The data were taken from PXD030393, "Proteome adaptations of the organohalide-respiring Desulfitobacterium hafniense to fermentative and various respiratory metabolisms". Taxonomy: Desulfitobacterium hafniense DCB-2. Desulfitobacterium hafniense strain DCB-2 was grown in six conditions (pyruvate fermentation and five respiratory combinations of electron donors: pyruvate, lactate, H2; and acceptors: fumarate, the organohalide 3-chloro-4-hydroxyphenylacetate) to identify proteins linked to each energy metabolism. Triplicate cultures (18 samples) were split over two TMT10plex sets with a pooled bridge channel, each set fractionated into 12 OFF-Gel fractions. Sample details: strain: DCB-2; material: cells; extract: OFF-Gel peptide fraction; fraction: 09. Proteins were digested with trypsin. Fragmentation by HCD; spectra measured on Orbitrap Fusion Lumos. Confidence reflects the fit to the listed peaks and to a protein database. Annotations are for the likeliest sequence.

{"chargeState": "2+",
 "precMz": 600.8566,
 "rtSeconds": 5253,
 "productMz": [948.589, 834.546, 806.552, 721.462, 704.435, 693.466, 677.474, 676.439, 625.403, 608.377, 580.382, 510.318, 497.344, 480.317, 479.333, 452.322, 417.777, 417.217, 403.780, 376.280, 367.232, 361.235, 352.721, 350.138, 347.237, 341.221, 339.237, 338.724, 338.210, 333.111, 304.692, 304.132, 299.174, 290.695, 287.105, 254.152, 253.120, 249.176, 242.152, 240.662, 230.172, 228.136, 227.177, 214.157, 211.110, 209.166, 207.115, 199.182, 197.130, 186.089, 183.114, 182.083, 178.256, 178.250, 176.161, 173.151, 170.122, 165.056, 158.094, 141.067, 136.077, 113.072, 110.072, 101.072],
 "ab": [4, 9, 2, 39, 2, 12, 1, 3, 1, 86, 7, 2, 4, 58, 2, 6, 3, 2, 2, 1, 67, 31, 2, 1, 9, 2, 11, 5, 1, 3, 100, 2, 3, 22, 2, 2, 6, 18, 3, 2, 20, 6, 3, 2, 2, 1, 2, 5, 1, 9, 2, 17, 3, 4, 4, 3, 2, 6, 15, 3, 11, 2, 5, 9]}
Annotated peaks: {"182.083": "y1 +Y", "253.120": "y2 +A", "367.232": "b1 +(+229.16)-H", "480.317": "b2 +I", "608.377": "b3 +Q", "721.462": "b4 +L", "361.235": "b4^2", "834.546": "b5 +L", "417.777": "b5^2", "948.589": "b6 +N", "510.318": "b7^2 +A", "350.138": "y3-17", "704.435": "b4-17", "352.721": "b4-17^2", "339.237": "a1", "452.322": "a2", "580.382": "a3", "693.466": "a4", "806.552": "a5", "158.094": "int NA-28", "186.089": "int NA", "199.182": "int LL-28", "214.157": "int IQ-28", "227.177": "int LL", "228.136": "int LN", "242.152": "int IQ", "299.174": "int LNA", "341.221": "int LLN", "101.072": "imm Q", "110.072": "imm H", "136.077": "imm Y", "230.172": "cleaved tag"}
Sequence: (+229.16)-HIQLLNAY - 0.99
Monoisotopic mass: 1199.6865 Da
Precursor error: +10.1 ppm
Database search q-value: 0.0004
Organism: Desulfitobacterium hafniense
Precursor neutral mass: 1199.699 Da
Order not fixed by the main ion series: none